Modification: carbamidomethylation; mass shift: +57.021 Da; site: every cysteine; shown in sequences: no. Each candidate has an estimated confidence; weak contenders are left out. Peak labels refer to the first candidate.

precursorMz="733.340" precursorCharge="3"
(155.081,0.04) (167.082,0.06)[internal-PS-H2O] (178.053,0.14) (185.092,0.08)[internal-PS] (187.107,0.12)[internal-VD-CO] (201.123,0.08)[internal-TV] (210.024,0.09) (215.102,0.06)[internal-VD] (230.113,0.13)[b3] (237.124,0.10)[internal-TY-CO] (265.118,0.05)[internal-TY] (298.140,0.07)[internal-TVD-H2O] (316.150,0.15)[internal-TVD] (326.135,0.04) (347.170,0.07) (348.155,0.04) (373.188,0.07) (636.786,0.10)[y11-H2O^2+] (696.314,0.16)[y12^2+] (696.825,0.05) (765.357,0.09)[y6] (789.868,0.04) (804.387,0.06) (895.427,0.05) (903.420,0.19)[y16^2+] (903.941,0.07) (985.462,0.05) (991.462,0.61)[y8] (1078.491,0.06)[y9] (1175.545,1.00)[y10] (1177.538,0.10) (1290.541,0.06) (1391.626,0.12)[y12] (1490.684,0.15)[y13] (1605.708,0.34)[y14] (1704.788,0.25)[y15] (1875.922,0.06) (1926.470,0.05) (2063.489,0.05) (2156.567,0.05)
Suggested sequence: AGTYTVDVTS(+27.99)PSPENCTSRK (50%); AGTYTVDVT(+27.99)SPSPENCTSRK (40%)
Protein's organism: Flavobacterium johnsoniae

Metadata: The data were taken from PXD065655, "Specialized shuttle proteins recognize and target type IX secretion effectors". Organism(s): Flavobacterium johnsoniae. Conditions of this sample: strain: CJ1827 (streptomycin-resistant derivative of ATCC 17061); material: cell lysate; medium: Casitone Yeast Extract (CYE); extract: anti-GFP co-immunoprecipitation after DSSO cross-linking. Peptides were generated by digestion with trypsin. Instrument of acquisition: Q Exactive Plus. Multiply charged fragments may be listed at their singly charged m/z, since the data were charge-deconvoluted.